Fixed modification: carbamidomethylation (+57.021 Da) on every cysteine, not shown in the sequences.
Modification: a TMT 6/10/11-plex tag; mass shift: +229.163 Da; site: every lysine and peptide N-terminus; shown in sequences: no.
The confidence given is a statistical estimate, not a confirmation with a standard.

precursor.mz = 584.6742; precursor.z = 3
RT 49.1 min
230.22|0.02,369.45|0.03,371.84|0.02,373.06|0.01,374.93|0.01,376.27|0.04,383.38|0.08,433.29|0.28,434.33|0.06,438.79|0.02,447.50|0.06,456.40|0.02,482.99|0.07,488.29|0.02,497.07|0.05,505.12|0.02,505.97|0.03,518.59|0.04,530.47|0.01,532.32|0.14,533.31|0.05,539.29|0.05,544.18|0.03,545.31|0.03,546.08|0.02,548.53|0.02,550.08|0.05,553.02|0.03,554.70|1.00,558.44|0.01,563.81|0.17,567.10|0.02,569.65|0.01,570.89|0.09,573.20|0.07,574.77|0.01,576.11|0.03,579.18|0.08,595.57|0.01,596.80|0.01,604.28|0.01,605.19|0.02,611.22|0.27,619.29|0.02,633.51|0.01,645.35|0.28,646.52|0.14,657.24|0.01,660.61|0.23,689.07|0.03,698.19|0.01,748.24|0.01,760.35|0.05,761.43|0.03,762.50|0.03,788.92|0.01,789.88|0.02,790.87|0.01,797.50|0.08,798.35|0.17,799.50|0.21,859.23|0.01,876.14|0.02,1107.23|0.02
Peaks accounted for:
| m/z | ion |
|---|---|
| 376.27 | y1+ +K |
| 433.29 | y2+ +G |
| 532.32 | y3+ +V |
| 645.35 | y4+ +L |
| 760.35 | y5+ +D |
| 383.38 | b4++ |
| 554.70 | b7++ +QVD |
| 611.22 | b8++ +L |
| 660.61 | b9++ +V |
| 689.07 | b10++ +G |
| 434.33 | y2+ iso1 |
| 533.31 | y3+ iso1 |
| 646.52 | y4+ iso1 |
| 761.43 | y5+ iso1 |
Call: SRYEQVDLVGK (0.99)
Mods: only the fixed ones; Formula: C72[13C]8H132N18[15N]2O23; Monoisotopic mass: 1750.9983 Da; Precursor mass error: +1.4 ppm; Matched intensity: 59%; Residues whose order the peaks leave open: S1-E4, Q5-V6

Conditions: Biological source: Homo sapiens. Experimental condition: run type: fraction series; material: hiPSC-derived pancreatic endocrine cells and adult pancreatic islets (mixed in TMT pool); extract: basic pH reversed-phase peptide fraction. The protease used was trypsin. Fragmentation: CID; instrument: Orbitrap Fusion. Fragments were measured at unit resolution, so match them within 0.5 m/z.